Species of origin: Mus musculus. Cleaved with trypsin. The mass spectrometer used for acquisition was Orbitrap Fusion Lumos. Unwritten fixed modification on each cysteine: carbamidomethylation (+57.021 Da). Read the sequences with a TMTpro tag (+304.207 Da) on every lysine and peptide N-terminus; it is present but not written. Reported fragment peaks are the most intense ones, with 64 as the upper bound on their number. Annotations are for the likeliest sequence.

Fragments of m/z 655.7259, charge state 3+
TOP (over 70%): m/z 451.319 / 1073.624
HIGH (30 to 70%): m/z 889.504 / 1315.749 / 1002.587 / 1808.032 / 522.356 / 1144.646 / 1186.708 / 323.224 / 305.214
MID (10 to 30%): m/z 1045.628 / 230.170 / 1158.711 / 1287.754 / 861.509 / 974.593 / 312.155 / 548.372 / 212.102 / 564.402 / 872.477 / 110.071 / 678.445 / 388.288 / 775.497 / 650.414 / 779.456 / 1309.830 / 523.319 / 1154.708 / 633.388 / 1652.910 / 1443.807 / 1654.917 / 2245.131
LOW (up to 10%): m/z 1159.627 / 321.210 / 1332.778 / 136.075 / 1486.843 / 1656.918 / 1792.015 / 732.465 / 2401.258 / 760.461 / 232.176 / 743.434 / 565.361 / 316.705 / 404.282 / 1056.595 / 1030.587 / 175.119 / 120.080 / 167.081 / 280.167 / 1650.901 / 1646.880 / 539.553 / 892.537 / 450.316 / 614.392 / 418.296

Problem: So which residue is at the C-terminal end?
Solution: Lysine, written K.

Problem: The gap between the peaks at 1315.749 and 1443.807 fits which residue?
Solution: Peak-to-peak difference 128.058; matches glutamine (Q), residue mass 128.059.

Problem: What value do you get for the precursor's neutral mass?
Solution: The value is 1964.156 Da, the product of (m/z − 1.00728) and 3.

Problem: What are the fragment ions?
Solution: 451.32 y1; 522.36 y2; 650.41 y3; 779.46 y4; 892.54 y5; 760.46 b4; 889.50 b5; 1002.59 b6; 1073.62 b7; 1186.71 b8; 1315.75 b9; 1443.81 b10; 633.39 y3-17; 1486.84 y11-18; 614.39 b3-17; 743.43 b4-17; 872.48 b5-17; 1056.60 b7-17; 732.47 a4; 861.51 a5; 974.59 a6; 1045.63 a7; 1158.71 a8; 1287.75 a9; 305.21 intact tag

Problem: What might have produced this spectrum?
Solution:
* RVAEELALEQAK, 0.99

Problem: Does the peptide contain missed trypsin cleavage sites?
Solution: Missed after R1; count 1.

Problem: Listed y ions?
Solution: y1, y2, y3, y4 and y5.

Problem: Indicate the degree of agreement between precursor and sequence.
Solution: The calculated m/z equals 655.7257; accordingly, the error equals +0.4 ppm.

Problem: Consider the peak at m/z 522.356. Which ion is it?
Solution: mz=522.356; ion=y2; description=the last 2 residues (AK), charge 1+